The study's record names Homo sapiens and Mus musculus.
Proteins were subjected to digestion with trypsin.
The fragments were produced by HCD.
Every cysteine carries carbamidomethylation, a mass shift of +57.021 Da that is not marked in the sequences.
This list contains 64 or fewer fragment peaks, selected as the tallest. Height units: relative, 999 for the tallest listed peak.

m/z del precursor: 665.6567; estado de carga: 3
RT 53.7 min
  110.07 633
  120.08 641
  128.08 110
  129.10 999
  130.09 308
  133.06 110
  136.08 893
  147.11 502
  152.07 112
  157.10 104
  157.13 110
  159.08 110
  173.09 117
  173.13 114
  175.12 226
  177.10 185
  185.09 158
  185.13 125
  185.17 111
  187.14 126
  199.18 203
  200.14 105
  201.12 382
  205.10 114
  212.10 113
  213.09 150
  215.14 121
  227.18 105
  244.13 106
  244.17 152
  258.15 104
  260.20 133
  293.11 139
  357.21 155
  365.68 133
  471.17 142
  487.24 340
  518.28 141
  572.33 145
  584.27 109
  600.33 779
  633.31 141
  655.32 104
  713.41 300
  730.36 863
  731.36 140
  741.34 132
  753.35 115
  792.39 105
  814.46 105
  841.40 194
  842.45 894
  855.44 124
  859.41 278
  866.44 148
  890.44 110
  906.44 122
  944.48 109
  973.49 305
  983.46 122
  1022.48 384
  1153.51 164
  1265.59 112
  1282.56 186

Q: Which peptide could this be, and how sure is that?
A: RAMQIIEMYEPDEELK - 0.99

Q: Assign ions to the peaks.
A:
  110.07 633 ?
  120.08 641 ?
  128.08 110 ?
  129.10 999 y1-H2O
  130.09 308 y1-NH3
  133.06 110 ?
  136.08 893 imm. Y
  147.11 502 y1
  152.07 112 ?
  157.10 104 ?
  157.13 110 ?
  159.08 110 ?
  173.09 117 ?
  173.13 114 ?
  175.12 226 ?
  177.10 185 ?
  185.09 158 PD-CO internal
  185.13 125 ?
  185.17 111 ?
  187.14 126 ?
  199.18 203 II-CO internal
  200.14 105 ?
  201.12 382 ?
  205.10 114 ?
  212.10 113 ?
  213.09 150 PD internal
  215.14 121 ?
  227.18 105 II internal
  244.13 106 b4^2
  244.17 152 ?
  258.15 104 ?
  260.20 133 y2
  293.11 139 YE internal
  357.21 155 b6^2
  365.68 133 y6^2
  471.17 142 EPDE internal
  487.24 340 b4
  518.28 141 y4
  572.33 145 a5
  584.27 109 ?
  600.33 779 b5
  633.31 141 y5
  655.32 104 ?
  713.41 300 b6
  730.36 863 y6
  731.36 140 ?
  741.34 132 ?
  753.35 115 ?
  792.39 105 ?
  814.46 105 a7
  841.40 194 y7-H2O
  842.45 894 b7
  855.44 124 ?
  859.41 278 y7
  866.44 148 ?
  890.44 110 ?
  906.44 122 ?
  944.48 109 ?
  973.49 305 b8
  983.46 122 ?
  1022.48 384 y8
  1153.51 164 y9
  1265.59 112 b10
  1282.56 186 y10

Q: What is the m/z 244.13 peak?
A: Assignment for m/z 244.13: b4^2, i.e. the first 4 residues (RAMQ), charge 2+.